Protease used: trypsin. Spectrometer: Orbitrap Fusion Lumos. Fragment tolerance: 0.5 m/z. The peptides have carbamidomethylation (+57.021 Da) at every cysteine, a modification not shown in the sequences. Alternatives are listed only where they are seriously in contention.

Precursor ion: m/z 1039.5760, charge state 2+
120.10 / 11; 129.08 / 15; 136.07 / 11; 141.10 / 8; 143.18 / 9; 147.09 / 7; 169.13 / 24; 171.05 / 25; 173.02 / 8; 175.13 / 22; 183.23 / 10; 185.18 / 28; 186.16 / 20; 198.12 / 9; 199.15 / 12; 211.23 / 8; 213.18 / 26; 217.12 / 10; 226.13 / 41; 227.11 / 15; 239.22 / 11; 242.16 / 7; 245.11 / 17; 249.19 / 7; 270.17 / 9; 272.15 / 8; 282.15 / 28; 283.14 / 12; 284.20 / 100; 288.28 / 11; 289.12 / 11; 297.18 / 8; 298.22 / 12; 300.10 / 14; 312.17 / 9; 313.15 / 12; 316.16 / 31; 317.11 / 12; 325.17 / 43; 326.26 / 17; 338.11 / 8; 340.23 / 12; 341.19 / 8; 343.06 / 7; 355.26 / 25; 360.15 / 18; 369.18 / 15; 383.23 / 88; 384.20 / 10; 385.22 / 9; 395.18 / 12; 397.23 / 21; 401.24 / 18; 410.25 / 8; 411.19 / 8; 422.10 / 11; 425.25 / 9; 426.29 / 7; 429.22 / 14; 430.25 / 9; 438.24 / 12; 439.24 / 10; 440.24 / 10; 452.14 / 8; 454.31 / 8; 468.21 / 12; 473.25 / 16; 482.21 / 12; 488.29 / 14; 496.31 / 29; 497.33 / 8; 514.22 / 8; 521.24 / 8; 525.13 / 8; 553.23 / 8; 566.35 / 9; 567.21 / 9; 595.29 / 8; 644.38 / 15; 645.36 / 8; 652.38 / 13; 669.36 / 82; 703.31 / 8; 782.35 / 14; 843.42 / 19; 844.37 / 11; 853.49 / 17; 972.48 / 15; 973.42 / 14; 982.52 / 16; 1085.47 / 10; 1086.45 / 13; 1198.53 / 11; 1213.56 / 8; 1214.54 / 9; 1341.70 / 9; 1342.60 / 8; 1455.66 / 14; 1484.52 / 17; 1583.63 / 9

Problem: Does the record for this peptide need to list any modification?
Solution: No.

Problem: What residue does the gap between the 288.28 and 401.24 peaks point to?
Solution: A gap of 112.96 fits leucine or isoleucine (L/I), residue mass 113.08.

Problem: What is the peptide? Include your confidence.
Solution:
  NANPQVLQQLEAQGVSILR, probability 0.99

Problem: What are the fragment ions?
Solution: {"y3-H2O": 383.23, "b3-H2O": 282.15, "b2-NH3": 169.13, "y1": 175.13, "b4": 397.23, "y8": 843.42, "y3": 401.24, "y18^2+": 982.52, "a4": 369.18, "y6": 644.38, "y9": 972.48, "y4": 488.29, "b3": 300.10, "y8 M+1": 844.37, "y2": 288.28, "y3-H2O M+1": 384.20, "y2-H2O": 270.17, "y12": 1341.70, "y12 M+1": 1342.60, "a3": 272.15, "b5": 525.13, "y6 M+1": 645.36, "y11": 1213.56}

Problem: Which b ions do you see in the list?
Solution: b3, b4 and b5.